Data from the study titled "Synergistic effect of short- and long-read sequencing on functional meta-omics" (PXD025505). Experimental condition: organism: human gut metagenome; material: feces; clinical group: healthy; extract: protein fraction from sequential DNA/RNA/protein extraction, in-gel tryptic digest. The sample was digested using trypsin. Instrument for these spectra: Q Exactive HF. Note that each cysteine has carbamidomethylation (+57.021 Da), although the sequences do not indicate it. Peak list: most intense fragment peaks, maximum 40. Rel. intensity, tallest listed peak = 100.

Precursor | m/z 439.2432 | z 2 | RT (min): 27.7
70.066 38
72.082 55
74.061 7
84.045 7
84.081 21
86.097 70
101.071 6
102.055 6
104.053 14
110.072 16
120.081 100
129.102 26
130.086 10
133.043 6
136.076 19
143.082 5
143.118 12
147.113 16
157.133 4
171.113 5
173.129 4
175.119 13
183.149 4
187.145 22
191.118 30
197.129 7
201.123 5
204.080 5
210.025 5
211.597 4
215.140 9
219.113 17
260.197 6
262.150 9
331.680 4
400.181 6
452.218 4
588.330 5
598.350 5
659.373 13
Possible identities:
#1 FAAAEGAIK - 70%
Measured neutral mass: 876.472 Da
Ion assignments: 84.045: immonium E-H2O | 84.081: immonium K-NH3 | 86.097: immonium L/I | 102.055: immonium E | 120.081: immonium F | 129.102: y1-H2O | 130.086: y1-NH3 | 143.082: int. AA | 147.113: y1 | 191.118: a2 | 219.113: b2 | 260.197: y2 | 588.330: y6 | 659.373: y7